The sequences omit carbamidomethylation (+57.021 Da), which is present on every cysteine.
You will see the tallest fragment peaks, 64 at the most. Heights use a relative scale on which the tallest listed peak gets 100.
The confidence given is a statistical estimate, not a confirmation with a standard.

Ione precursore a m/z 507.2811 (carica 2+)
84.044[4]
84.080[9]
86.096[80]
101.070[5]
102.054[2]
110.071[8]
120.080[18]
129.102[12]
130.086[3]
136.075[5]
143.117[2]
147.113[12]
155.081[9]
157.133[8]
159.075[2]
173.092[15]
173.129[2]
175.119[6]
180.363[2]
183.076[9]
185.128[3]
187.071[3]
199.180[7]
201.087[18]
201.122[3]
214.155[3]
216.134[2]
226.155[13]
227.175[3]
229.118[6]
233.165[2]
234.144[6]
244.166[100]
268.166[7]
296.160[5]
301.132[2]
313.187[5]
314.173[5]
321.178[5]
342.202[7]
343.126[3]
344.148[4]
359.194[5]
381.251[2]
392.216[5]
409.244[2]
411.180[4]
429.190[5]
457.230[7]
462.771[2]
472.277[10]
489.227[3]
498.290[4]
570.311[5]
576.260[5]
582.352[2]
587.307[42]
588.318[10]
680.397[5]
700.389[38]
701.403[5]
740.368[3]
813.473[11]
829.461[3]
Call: EAIIDLDPK [high]
Modified residues: none
Theoretical neutral mass: 1012.5441 Da
Bonds covered: 7 of 8
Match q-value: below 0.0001
Protein's organism: Toxoplasma gondii
Neutral mass: 1012.548 Da
Order taken from the database: E1-A2
Ion assignments: 84.044 is imm(E-H2O); 84.080 is imm(K-NH3); 86.096 is imm(L/I); 102.054 is a1; 129.102 is y1-H2O; 130.086 is y1-NH3; 147.113 is y1; 157.133 is int AI-CO; 173.092 is a2; 183.076 is b2-H2O; 185.128 is int AI; 199.180 is int II-CO; 201.087 is b2; 201.122 is int ID-CO; 226.155 is y2-H2O; 227.175 is int II; 229.118 is int ID; 244.166 is y2; 296.160 is b3-H2O; 314.173 is b3; 342.202 is int IID; 344.148 is int DLD; 359.194 is y3; 409.244 is b4-H2O; 457.230 is int IDLD; 472.277 is y4; 587.307 is y5; 700.389 is y6; 813.473 is y7

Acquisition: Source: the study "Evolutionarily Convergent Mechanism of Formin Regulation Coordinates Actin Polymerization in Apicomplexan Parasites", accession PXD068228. The sample analysed here came from Toxoplasma gondii ME49. Digestion enzyme: trypsin. What were the spectra measured on? Orbitrap Eclipse.